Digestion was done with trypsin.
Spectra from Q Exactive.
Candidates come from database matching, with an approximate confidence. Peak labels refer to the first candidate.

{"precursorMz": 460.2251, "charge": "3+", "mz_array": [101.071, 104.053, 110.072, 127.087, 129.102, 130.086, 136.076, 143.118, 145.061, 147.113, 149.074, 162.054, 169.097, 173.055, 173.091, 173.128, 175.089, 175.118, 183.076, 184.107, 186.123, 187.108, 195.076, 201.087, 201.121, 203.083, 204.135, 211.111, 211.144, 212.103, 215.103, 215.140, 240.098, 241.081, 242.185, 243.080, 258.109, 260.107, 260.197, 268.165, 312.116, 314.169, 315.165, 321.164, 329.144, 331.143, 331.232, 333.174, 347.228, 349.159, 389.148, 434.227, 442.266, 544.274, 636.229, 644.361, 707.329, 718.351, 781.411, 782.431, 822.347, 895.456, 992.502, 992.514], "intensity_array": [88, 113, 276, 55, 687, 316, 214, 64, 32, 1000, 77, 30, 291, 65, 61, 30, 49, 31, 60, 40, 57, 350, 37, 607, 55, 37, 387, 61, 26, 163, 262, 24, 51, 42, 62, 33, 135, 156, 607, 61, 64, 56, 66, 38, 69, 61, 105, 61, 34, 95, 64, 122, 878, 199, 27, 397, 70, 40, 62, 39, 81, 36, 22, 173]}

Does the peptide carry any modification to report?
No modifications to list.

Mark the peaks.
147.113 = y1 +K, 204.135 = y2 +G, 333.174 = y3 +E, 434.227 = y4 +T, 644.361 = y6 +PI, 781.411 = y7 +H, 895.456 = y8 +N, 992.514 = y9 +P, 215.103 = b2 +VD, 129.102 = y1-H2O, 130.086 = y1-NH3, 186.123 = y2-H2O, 315.165 = y3-H2O, 314.169 = y6-NH3++, 187.108 = a2, 349.159 = PNH internal, 110.072 = immonium H

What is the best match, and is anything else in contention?
VDGDPNHPITEGK
Probability correct: 0.99

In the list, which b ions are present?
b2.

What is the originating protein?
Probable oxidoreductase YyaE (yyaE, P37519), residues 31 to 43.

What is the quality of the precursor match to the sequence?
With a calculated m/z of 460.2248, the error comes to +0.7 ppm.

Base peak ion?
m/z 147.113 is identified as y1, representing the last residue (K), charge 1+.